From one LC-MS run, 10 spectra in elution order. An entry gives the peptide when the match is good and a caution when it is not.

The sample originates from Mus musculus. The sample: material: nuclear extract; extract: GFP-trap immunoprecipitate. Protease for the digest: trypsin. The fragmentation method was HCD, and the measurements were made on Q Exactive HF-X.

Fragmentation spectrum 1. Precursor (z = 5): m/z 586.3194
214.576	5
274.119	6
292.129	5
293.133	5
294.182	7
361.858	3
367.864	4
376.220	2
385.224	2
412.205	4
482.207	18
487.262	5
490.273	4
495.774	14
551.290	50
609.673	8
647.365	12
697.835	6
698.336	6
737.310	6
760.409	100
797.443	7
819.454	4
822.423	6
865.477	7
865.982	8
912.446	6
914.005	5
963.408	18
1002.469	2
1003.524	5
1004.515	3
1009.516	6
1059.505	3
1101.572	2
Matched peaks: {"1009.516": "y8", "647.365": "y10 2+", "760.409": "y12 2+", "865.477": "y14 2+", "914.005": "y15 2+", "609.673": "y15 3+", "490.273": "b4", "487.262": "b9 2+", "1101.572": "b10", "551.290": "b10 2+", "367.864": "b10 3+", "385.224": "b3-H2O", "865.982": "y14 2+ iso1"}
Best match: K(me3)TMSKPSNGQPPIPEKRPPEVQHFR [unlikely, 35%] / something else [likely, 65%]

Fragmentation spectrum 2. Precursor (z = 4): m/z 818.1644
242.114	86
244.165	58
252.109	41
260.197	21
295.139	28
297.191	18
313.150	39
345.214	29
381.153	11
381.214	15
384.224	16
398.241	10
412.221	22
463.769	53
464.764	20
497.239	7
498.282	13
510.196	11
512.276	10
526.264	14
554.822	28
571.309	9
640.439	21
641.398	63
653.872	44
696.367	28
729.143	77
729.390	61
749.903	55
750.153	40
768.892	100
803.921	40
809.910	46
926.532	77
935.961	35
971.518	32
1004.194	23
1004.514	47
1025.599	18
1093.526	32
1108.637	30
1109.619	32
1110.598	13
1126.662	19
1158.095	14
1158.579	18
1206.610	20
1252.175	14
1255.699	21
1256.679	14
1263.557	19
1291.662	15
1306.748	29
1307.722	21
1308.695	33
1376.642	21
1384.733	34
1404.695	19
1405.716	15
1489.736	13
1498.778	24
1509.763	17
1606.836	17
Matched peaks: {"244.165": "y2", "345.214": "y3", "641.398": "y6", "926.532": "y9", "463.769": "y9 2+", "1093.526": "y10", "1206.610": "y11", "1404.695": "y13", "935.961": "y18 2+", "1158.095": "y23 2+", "1004.194": "y30 3+", "498.282": "y10-H3PO4 2+", "1108.637": "y11-H3PO4", "554.822": "y11-H3PO4 2+", "1306.748": "y13-H3PO4", "653.872": "y13-H3PO4 2+", "1291.662": "y26-NH3 2+", "242.114": "b3-H2O", "295.139": "internal PSQ-H2O", "297.191": "internal PAK", "313.150": "internal PSQ", "384.224": "internal VNGI", "398.241": "internal TPAK", "412.221": "internal PSQV", "497.239": "internal PSNPT", "526.264": "internal PSQVN"}
Best match: ASTPSQVNGITGAKSPAPSNPTLS(ph)PSTPAKTPK [probable, 90%]
Error: -1.7 ppm
From protein: Myb-binding protein 1A (Mybbp1a, Q7TPV4)

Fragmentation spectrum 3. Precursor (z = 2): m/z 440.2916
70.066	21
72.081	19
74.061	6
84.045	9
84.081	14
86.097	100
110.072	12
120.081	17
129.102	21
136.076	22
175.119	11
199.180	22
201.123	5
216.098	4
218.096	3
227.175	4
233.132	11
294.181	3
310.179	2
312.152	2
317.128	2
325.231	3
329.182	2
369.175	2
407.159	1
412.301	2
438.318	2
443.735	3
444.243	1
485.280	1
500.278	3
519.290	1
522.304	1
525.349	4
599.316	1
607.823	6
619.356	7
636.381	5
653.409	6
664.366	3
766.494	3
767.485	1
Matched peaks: {"525.349": "y5", "653.409": "y6", "766.494": "y7", "227.175": "b2", "636.381": "y6-NH3", "199.180": "a2", "84.045": "immonium Q-NH3", "86.097": "immonium L/I"}
Best match: LIQGSILK(+8) [possible, 45%] / something else [possible, 55%]

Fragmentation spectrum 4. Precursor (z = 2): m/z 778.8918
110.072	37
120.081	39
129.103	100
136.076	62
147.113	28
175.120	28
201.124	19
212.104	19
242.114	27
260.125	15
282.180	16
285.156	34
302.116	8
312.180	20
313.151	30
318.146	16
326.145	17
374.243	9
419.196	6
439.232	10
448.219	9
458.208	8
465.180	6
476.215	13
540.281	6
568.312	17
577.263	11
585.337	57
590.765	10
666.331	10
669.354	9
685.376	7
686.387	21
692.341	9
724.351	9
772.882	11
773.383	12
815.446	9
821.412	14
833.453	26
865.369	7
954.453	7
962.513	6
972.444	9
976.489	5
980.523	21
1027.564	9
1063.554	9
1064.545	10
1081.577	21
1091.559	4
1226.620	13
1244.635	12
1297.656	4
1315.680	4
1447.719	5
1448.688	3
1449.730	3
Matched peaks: {"147.113": "y1", "374.243": "y3", "585.337": "y5", "686.387": "y6", "833.453": "y7", "980.523": "y8", "1063.554": "y9", "1226.620": "y10", "1297.656": "y11", "260.125": "b3", "577.263": "b6", "972.444": "b9", "129.103": "y1-H2O", "568.312": "y5-NH3", "669.354": "y6-NH3", "815.446": "y7-H2O", "962.513": "y8-H2O", "242.114": "b3-H2O", "313.151": "b4-H2O", "476.215": "b5-H2O", "212.104": "internal PN", "318.146": "internal AYT(-h2o)", "326.145": "internal PNN", "419.196": "internal TAYT(-h2o)", "439.232": "internal PNNI", "120.081": "immonium F", "136.076": "immonium Y"}
Best match: TGTAYT(-h2o)FFTPNNIK [unlikely, 10%] / T(-h2o)GTAYTFFTPNNIK [unlikely, 10%] / TGT(-h2o)AYTFFTPNNIK [unlikely, 5%] / something else [likely, 75%]

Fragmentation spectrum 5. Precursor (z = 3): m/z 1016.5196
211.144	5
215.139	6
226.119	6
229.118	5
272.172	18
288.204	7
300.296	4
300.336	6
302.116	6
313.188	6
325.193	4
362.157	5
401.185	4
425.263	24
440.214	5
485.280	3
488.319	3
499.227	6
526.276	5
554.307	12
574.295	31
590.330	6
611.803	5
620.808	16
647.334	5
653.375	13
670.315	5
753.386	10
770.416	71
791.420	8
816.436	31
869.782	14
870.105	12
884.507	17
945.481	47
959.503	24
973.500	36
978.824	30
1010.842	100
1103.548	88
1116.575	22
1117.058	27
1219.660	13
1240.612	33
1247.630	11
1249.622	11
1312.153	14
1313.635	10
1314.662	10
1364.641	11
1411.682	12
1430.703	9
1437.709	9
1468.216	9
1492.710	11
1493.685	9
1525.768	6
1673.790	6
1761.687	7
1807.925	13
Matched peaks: {"288.204": "y2", "488.319": "y4", "791.420": "y7", "1249.622": "y11", "1364.641": "y12", "1492.710": "y13", "973.500": "b9", "945.481": "a9"}
Best match: IGSEDEKLTGLPSKVQDTVEESSESILR selected as M+1 [likely, 80%] / something else [unlikely, 20%]

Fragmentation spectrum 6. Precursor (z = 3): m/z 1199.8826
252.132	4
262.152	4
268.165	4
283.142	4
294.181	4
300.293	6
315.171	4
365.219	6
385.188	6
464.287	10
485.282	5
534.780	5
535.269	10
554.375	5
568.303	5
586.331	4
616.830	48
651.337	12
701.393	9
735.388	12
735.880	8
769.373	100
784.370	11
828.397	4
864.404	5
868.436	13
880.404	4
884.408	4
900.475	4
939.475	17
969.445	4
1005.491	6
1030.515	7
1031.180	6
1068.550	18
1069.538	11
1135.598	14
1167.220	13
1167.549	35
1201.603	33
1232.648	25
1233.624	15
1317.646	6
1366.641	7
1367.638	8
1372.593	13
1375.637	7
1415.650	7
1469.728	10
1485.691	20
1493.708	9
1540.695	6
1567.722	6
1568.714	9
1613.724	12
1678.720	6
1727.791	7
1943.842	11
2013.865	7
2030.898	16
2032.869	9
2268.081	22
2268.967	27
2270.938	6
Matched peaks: {"262.152": "y2", "535.269": "y4", "769.373": "y6", "385.188": "y6 2+", "868.436": "y7", "939.475": "y8", "1135.598": "y10", "568.303": "y10 2+", "1232.648": "y11", "616.830": "y11 2+", "1567.722": "y14", "784.370": "y14 2+", "1415.650": "y25 2+", "1540.695": "y27 2+", "1372.593": "b12", "1485.691": "b13", "1613.724": "b14", "1727.791": "b15", "864.404": "b15 2+", "1943.842": "b17", "2030.898": "b18", "651.337": "y12-H3PO4 2+", "735.388": "y14-H3PO4 2+", "2013.865": "b18-NH3", "1167.220": "precursor-H3PO4 3+", "268.165": "internal PVA", "294.181": "internal PPV", "365.219": "internal PPVA", "464.287": "internal PPVAV", "1167.549": "precursor-H3PO4 3+ iso1", "1568.714": "y14 iso1"}
Best match: SSIDDSYGRYDLIQNSESPAS(ph)PPVAVPHSWSR [confident, 99%]
Error: +1.4 ppm
From protein: Trinucleotide repeat-containing gene 6C protein (Tnrc6c, Q3UHC0)

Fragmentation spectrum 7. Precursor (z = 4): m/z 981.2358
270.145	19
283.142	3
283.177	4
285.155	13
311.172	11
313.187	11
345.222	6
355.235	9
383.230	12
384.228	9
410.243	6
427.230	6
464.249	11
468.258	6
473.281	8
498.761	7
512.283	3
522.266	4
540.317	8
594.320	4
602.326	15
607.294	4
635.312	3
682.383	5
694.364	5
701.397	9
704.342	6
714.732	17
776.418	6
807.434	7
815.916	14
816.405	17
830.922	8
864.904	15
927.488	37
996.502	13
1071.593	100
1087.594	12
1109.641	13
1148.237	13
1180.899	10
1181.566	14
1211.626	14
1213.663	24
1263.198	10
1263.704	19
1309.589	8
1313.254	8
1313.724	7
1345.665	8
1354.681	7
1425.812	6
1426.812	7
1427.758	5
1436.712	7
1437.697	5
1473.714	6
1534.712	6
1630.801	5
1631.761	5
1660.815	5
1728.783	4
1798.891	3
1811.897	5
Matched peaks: {"345.222": "y3", "473.281": "y4", "602.326": "y5", "701.397": "y6", "927.488": "y8", "464.249": "y8 2+", "1309.589": "y11", "1534.712": "y13", "1631.761": "y14", "1728.783": "y15", "864.904": "y15 2+", "1148.237": "y32 3+", "270.145": "b3", "383.230": "b4", "1660.815": "b32 2+", "996.502": "y9-H3PO4", "498.761": "y9-H3PO4 2+", "1436.712": "y13-H3PO4", "1630.801": "y15-H3PO4", "815.916": "y15-H3PO4 2+", "1798.891": "y17-H3PO4", "355.235": "a4", "283.177": "internal GKP", "285.155": "internal LNG", "522.266": "internal PPAGQA", "635.312": "internal PPPQSQ"}
Best match: TAPLPPAGQATTFQMTLNGKPAPPPQSQS(ph)PEVEQLGR [probable, 90%]
Error: +0.2 ppm
From protein: Nuclear pore complex protein Nup98-Nup96 (Nup98, Q6PFD9)

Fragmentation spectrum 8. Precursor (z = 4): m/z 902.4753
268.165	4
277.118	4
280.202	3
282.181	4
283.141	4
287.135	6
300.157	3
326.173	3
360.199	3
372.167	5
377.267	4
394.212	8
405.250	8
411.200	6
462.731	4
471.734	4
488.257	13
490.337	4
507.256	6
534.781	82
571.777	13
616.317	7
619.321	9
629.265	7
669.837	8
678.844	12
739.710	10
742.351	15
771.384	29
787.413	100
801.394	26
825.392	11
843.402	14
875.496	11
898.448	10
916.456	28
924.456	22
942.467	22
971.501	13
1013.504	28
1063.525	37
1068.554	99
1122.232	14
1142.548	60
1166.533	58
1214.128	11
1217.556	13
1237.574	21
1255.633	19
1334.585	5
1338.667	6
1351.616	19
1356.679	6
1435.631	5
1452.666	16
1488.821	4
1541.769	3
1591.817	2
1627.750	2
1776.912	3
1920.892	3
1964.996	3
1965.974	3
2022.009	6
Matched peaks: {"360.199": "y3", "488.257": "y5", "616.317": "y6", "801.394": "y8", "971.501": "y10", "1068.554": "y11", "534.781": "y11 2+", "1488.821": "y15", "282.181": "b3", "1591.817": "b15", "1776.912": "b17", "1964.996": "b19", "2022.009": "b20", "787.413": "b15-H2O 2+", "268.165": "internal IPG", "405.250": "internal PPPL"}
Best match: APLLGDGPR(me2)APFNQEGQSTGPPPLIPGLGQQGAQGR [unlikely, 30%] / something else [likely, 70%]

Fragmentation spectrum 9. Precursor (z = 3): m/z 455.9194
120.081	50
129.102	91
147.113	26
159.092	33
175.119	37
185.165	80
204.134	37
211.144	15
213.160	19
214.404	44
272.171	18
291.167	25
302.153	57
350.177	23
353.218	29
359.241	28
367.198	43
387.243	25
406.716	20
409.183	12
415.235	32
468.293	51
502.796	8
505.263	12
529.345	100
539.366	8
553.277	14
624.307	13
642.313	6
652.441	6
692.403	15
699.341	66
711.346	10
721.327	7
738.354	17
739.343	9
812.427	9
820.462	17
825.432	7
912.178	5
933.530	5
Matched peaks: {"147.113": "y1", "204.134": "y2", "367.198": "y3", "553.277": "y4", "624.307": "y5", "738.354": "y6", "302.153": "b3", "415.235": "b4", "129.102": "y1-H2O", "721.327": "y6-NH3", "387.243": "a4", "159.092": "immonium W"}
Best match: MGLIIVNAWYGK selected as M+1 [confident, 99%]
From protein: DnaJ homolog subfamily C member 11 (Dnajc11, Q5U458)

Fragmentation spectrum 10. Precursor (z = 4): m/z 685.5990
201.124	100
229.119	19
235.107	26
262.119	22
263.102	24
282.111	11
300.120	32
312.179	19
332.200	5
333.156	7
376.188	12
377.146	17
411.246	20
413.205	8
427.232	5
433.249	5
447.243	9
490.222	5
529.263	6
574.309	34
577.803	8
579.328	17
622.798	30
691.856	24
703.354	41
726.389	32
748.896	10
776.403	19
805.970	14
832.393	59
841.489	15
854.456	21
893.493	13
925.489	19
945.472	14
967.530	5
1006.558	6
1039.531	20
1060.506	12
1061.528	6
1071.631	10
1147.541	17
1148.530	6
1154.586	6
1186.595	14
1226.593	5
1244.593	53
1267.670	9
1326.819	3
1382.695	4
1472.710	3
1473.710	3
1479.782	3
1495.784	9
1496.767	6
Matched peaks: {"312.179": "y2", "411.246": "y3", "574.309": "y4", "703.354": "y5", "832.393": "y6", "945.472": "y7", "1060.506": "y8", "1147.541": "y9", "1244.593": "y10", "622.798": "y10 2+", "1472.710": "y12", "229.119": "b2", "529.263": "b5", "893.493": "b8", "447.243": "b8 2+", "1006.558": "b9", "1267.670": "b11", "1382.695": "b12", "691.856": "b12 2+", "1495.784": "b13", "1226.593": "y10-H2O", "776.403": "b7-H2O", "201.124": "a2", "235.107": "internal FD-CO", "262.119": "internal NF", "263.102": "internal FD", "282.111": "internal PSD-H2O", "300.120": "internal PSD", "376.188": "internal FDL", "377.146": "internal NFD", "413.205": "internal DLPS", "1473.710": "y12 iso1"}
Best match: DISNVKHVINFDLPSDIEEYVHR [confident, 99%]
Error: +0.2 ppm